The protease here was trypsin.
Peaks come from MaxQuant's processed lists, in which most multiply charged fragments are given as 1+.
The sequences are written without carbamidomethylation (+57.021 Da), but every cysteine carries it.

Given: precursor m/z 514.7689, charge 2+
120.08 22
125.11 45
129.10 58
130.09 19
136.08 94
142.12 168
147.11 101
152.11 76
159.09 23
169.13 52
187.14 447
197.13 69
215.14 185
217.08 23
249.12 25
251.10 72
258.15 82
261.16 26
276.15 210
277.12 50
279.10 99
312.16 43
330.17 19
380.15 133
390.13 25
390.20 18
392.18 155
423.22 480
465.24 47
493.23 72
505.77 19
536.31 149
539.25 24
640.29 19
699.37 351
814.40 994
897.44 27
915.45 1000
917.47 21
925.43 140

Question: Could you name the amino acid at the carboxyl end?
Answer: It is lysine (K).

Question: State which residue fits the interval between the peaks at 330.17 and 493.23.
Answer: Peak-to-peak difference 163.06; matches tyrosine (Y), residue mass 163.06.

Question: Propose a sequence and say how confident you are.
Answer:
#1 LTDYIFEK (confidence 99%)

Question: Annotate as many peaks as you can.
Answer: y7 915.45, y6 814.40, y3 423.22, a2 187.14, y5 699.37, y2 276.15, b2 215.14, int(DYI) 392.18, y4 536.31, int(TDY) 380.15, y1 147.11, int(DY) 279.10, immonium Y 136.08, y2-H2O 258.15, b4 493.23, int(DY-CO) 251.10, b2-H2O 197.13, y1-H2O 129.10, int(FE) 277.12, a4 465.24, b3-H2O 312.16, y7-H2O 897.44, int(IF) 261.16, int(FE-CO) 249.12, int(DYIF) 539.25, int(TD) 217.08, immonium F 120.08, precursor-H2O^2 505.77, b3 330.17, y1-NH3 130.09, int(IFE) 390.20

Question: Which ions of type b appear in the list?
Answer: b2, b3 and b4.